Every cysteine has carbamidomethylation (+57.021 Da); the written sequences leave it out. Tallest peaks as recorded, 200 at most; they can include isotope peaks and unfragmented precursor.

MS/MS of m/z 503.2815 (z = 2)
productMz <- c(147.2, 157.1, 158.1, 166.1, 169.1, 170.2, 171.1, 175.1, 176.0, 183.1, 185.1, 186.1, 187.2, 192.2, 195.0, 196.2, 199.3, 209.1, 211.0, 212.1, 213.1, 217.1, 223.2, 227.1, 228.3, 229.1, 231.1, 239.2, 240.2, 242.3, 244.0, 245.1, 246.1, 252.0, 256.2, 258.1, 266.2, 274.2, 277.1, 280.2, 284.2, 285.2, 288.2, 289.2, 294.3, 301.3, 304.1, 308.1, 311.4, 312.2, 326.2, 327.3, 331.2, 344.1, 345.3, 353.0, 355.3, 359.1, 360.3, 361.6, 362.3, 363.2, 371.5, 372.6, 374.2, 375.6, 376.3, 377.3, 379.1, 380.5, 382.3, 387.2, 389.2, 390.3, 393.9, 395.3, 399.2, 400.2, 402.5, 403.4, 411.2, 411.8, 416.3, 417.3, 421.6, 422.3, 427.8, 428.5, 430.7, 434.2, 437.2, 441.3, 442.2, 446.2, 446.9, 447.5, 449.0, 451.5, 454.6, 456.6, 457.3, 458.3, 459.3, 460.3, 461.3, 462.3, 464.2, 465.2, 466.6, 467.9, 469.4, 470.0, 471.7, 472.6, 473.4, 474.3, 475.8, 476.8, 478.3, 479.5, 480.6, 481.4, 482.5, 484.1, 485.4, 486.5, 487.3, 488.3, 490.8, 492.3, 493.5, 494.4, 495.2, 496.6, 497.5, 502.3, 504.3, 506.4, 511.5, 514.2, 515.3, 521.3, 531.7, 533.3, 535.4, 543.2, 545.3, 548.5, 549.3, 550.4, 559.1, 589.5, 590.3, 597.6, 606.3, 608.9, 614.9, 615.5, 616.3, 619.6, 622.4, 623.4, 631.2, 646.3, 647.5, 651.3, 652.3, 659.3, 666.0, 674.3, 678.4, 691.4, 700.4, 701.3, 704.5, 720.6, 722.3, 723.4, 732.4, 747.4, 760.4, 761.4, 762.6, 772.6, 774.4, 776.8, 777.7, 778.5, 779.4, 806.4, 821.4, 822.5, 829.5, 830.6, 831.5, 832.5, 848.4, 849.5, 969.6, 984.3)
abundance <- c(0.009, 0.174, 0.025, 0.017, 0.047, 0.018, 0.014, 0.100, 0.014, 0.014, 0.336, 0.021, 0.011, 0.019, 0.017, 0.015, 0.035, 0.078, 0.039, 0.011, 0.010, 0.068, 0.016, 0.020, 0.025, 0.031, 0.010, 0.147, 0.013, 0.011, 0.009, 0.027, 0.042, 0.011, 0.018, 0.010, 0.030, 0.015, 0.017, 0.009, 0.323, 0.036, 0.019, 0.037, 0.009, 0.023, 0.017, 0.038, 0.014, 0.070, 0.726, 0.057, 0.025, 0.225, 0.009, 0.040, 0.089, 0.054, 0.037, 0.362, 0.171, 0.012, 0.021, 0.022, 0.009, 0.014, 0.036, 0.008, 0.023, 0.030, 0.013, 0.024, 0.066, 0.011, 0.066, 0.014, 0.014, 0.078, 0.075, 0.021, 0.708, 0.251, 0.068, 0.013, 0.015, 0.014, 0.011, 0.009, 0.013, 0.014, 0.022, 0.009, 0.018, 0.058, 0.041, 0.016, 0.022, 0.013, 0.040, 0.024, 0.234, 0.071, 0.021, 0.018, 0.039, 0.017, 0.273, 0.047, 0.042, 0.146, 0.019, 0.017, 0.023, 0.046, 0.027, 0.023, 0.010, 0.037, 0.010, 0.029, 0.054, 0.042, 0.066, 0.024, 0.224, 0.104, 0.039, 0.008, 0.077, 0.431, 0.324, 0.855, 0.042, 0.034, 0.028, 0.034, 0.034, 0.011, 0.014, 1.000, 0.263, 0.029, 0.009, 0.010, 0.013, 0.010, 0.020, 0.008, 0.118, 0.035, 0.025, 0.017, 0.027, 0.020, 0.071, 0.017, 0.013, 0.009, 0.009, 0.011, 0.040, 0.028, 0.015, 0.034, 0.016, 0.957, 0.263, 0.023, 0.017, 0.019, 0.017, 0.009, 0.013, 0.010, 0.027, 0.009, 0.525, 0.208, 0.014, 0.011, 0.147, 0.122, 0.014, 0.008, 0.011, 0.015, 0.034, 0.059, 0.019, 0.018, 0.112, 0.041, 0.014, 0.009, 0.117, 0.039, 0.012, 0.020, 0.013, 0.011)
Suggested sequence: ALVAHGGPQR (near certain, 99%)
Mods: none
Calculated mass: 1004.5516 Da
Mass error: -3.1 ppm
Bond coverage: 8 of 9
Measured neutral mass: 1004.548 Da
Explained peaks:
- a2 or y1-H2O, 157.1
- y1, 175.1
- b2, 185.1
- b3-H2O, 266.2
- b3, 284.2
- y6^2, 326.2
- b4, 355.3
- y7^2, 361.6
- y3, 400.2
- y8^2, 411.2
- y4, 457.3
- y4 iso1, 458.3
- y9^2, 467.9
- b5, 492.3
- precursor-H2O^2, 494.4
- y5, 514.2
- y5 iso1, 515.3
- b6, 549.3
- b6 iso1, 550.4
- b7, 606.3
- y6, 651.3
- y6 iso1, 652.3
- y7, 722.3
- y7 iso1, 723.4
- y8, 821.4
- y8 iso1, 822.5
- b9, 831.5
- b9 iso1, 832.5

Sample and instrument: The sample originates from Trypanosoma brucei brucei TREU927. Recorded for this sample: strain: TREU927; material: affinity-purified mitoribosomal small subunit assembly intermediate. Digestion was done with trypsin. The data come from LTQ Orbitrap Elite. Expect fragment mass errors of up to 0.5 m/z.